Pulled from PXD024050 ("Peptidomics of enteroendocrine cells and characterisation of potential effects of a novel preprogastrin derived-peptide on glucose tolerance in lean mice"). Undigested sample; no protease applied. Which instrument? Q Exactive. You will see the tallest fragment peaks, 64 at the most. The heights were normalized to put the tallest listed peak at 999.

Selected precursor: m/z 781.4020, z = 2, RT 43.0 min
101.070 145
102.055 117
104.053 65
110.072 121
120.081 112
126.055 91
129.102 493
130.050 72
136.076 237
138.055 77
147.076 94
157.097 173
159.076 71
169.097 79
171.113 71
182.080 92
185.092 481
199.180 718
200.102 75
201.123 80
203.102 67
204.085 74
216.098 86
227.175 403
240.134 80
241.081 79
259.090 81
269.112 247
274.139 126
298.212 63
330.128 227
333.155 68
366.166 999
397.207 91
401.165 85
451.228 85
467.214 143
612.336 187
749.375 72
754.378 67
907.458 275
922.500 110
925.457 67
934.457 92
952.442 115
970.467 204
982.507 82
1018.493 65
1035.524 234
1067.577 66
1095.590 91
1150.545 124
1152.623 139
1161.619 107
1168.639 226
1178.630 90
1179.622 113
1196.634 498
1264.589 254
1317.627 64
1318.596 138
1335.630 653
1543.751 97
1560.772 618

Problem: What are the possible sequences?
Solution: IIANDQGNRITPSY
Match probability: 0.99

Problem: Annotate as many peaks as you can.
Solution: immonium Q (101.070), immonium Y (136.076), PS-CO internal (157.097), y1+ (182.080), PS internal (185.092), a2+ (199.180), b2+ (227.175), y2+ (269.112), b3+ (298.212), y3+ (366.166), y4+ (467.214), y8+ (907.458), b9+ (982.507), y9-NH3+ (1018.493), y9+ (1035.524), b10+ (1095.590), y10+ (1150.545), a11+ (1168.639), b11-H2O+ (1178.630), b11-NH3+ (1179.622), b11+ (1196.634), y11+ (1264.589), y12-H2O+ (1317.627), y12-NH3+ (1318.596), y12+ (1335.630)

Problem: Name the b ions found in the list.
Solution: b2, b3, b9, b10 and b11.

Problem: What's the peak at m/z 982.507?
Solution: Identity of m/z 982.507: b9+ - the first 9 residues (IIANDQGNR), charge 1+.

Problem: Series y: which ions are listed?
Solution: y1, y2, y3, y4, y8, y9, y10, y11 and y12.